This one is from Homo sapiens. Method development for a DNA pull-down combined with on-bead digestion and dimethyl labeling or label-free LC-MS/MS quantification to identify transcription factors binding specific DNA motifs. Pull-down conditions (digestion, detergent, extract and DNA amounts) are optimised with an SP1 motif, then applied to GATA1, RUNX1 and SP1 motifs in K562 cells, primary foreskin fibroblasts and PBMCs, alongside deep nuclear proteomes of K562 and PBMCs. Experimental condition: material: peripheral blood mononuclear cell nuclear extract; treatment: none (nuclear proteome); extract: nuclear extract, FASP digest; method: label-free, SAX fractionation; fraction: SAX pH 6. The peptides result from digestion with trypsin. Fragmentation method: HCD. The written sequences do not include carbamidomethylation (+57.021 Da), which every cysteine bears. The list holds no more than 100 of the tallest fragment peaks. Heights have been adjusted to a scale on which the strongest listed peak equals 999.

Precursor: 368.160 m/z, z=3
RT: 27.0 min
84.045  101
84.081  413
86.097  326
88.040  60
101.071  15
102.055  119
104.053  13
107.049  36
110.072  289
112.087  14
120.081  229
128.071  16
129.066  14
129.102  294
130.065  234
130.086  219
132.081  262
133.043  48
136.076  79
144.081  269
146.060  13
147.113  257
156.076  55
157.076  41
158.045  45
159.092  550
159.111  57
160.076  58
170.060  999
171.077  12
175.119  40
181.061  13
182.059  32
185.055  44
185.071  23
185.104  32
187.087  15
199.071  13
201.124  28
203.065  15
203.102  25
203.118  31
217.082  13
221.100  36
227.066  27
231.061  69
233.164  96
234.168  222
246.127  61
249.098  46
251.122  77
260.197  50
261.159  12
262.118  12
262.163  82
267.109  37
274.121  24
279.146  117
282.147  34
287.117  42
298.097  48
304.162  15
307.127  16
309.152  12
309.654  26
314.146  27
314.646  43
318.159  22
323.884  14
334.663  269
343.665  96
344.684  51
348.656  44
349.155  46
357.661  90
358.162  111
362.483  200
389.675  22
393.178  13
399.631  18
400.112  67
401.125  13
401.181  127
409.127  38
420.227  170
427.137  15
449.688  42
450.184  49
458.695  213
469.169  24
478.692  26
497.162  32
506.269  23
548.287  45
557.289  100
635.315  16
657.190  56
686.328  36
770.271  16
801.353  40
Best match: WN(deam)DEHCLK - secure, 99%
Molecular formula: C47H67N13O16S | Theoretical neutral mass: 1101.4549 Da | Explained intensity: 49% | Bonds covered: 7 of 7 | From protein: P-selectin (SELP, P16109) | Residues: 145-152 | Species: Homo sapiens | Measured neutral mass: 1101.458 Da | Order not shown by the fragments: none
Fragment assignments:
- y1, 147.113
- y2, 260.197
- y3, 420.227
- y4, 557.289
- y4++, 279.146
- y5, 686.328
- y5++, 343.665
- y6, 801.353
- y6++, 401.181
- y7++, 458.695
- y1-H2O, 129.102
- y1-NH3, 130.086
- y5-H2O++, 334.663
- y7-H2O++, 449.688
- y7-NH3++, 450.184
- b3-NH3, 400.112
- a2, 274.121
- p-NH3+++, 362.483
- int. EHC-H2O, 409.127
- int. EHC, 427.137
- int. N(deam)DEH, 497.162
- imm E-H2O, 84.045
- imm K-NH3, 84.081
- imm L/I, 86.097
- imm D, 88.040
- imm E, 102.055
- imm H, 110.072
- imm C(cam), 133.043
- imm W, 159.092